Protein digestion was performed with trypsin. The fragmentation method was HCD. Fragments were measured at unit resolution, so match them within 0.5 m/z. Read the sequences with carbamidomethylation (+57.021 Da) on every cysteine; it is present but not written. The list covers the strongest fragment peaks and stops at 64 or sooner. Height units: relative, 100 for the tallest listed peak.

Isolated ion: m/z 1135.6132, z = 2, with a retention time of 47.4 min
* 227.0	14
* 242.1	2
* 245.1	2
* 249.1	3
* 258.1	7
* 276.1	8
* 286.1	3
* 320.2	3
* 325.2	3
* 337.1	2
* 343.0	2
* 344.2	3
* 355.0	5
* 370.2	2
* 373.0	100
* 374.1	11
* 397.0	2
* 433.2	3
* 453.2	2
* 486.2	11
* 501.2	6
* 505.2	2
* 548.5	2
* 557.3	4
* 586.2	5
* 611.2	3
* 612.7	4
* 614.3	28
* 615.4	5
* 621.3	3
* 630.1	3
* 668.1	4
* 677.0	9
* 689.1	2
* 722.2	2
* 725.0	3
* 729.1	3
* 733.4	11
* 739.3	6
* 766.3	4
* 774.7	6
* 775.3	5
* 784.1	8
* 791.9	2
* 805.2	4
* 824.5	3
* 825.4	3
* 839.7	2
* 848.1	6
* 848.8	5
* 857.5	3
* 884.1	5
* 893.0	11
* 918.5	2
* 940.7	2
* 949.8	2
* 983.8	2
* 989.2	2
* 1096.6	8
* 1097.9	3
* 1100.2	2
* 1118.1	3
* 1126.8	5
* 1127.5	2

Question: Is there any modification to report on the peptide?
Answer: None to report.

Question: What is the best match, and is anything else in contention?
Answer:
#1 RTDQIPNGTLQQITFAIPEK: 99%

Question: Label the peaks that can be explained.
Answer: [(276.1, "y2"), (373.0, "y3 or b3"), (486.2, "y4"), (501.2, "b4"), (557.3, "y5"), (586.2, "a5"), (614.3, "b5"), (615.4, "b5 iso1"), (677.0, "b12(2+)"), (733.4, "b13(2+)"), (784.1, "b14(2+)"), (825.4, "b7"), (893.0, "b16(2+)"), (918.5, "y8"), (1096.6, "b10")]

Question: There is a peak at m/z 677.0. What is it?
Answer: Peak at m/z 677.0, assigned b12(2+): the first 12 residues (RTDQIPNGTLQQ), charge 2+.

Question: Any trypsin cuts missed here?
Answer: It contains 1, located after R1.

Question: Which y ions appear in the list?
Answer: y2, y4, y5 and y8.

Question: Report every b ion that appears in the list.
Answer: b4, b5, b7, b10, b12, b13, b14 and b16.